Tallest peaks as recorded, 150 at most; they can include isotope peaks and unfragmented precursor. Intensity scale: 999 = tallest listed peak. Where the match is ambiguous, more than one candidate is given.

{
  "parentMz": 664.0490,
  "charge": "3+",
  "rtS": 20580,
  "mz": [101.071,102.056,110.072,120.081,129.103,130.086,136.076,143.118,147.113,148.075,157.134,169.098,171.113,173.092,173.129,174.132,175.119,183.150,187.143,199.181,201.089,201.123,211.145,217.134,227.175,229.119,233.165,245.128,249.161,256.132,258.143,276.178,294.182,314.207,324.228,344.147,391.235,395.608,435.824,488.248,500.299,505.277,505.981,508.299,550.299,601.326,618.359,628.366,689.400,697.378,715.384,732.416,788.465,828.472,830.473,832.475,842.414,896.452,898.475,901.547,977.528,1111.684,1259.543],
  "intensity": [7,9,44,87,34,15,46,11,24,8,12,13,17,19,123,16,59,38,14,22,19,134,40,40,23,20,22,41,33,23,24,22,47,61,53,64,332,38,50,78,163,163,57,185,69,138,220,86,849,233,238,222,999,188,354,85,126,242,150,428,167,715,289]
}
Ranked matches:
- SIIYTTAEPLLVAINPFK: near certain, 99%
Mods: none; Formula: C95H152N20O26; Theoretical neutral mass: 1989.1187 Da; Error: +3.3 ppm; Explained intensity: 59%; Bonds covered: 11 of 17; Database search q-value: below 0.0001; Species: Toxoplasma gondii; Observed mass: 1989.125 Da; Stretches of unproven order: S1-I2, Y4-E8, P9-L10
Fragment matches: 102.056 = imm(E); 120.081 = imm(F); 129.103 = y1-18; 130.086 = y1-17; 136.076 = imm(Y); 143.118 = int VA-28; 147.113 = y1; 171.113 = int VA; 173.092 = int TA; 173.129 = a2; 174.132 = a2+i; 183.150 = int PL-28; 199.181 = int II-28; 201.089 = int AE; 201.123 = b2; 211.145 = int PL; 217.134 = int PF-28; 227.175 = int II; 245.128 = int PF; 294.182 = y2; 314.207 = b3; 324.228 = int PLL; 391.235 = y3; 488.248 = y4-17; 505.277 = y4; 601.326 = y5-17; 618.359 = y5; 689.400 = y6; 788.465 = y7; 901.547 = y8; 1111.684 = y10

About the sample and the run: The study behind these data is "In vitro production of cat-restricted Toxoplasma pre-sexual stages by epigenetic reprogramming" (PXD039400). Organisms in this study: Homo sapiens and Toxoplasma gondii RH. Conditions of this sample: strain: RH AP2XII-1 mAID / AP2XI-2 mAID; material: infected human foreskin fibroblast cells; genotype: AP2XII-1 and AP2XI-2 conditional double knockdown (auxin-inducible degron); treatment: indole-3-acetic acid (AP2 depletion); time: 48 h; medium: DMEM with 10% fetal bovine serum. enzyme=trypsin. The instrument used was Q Exactive HF.